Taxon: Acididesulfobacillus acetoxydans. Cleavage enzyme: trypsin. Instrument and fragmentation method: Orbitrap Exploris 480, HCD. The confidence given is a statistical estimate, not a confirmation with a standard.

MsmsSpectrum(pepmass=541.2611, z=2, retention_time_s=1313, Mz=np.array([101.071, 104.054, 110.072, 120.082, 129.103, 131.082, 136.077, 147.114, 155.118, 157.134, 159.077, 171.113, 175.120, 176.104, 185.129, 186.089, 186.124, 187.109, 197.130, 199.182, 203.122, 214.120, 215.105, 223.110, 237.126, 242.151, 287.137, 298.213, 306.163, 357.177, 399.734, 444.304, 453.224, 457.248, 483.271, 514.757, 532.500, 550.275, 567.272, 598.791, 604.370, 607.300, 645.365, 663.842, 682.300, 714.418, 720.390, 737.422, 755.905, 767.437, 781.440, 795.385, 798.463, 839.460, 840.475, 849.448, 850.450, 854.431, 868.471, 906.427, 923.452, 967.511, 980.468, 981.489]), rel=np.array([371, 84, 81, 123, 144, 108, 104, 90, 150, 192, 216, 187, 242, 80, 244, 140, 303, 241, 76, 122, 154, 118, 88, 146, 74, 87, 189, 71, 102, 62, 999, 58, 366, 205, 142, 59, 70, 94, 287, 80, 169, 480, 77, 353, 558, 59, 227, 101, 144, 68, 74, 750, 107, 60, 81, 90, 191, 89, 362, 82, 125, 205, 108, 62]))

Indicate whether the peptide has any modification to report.
Modifications to report: none.

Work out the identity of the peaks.
y1 = 175.12; y2 = 306.16; y4 = 567.27; y5 = 682.30; y6 = 795.39; y7 = 923.45; y8 = 980.47; b2 = 159.08; b3 = 287.14; y7-NH3 = 906.43; a2 = 131.08; internal QLD = 357.18; Q immonium = 101.07; M immonium = 104.05; F immonium = 120.08

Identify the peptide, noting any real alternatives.
TGQLDNFMR (prob. 99%)

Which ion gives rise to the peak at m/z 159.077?
m/z 159.077 is b2: the first 2 residues (TG), charge 1+.

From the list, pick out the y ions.
y1, y2, y4, y5, y6, y7 and y8.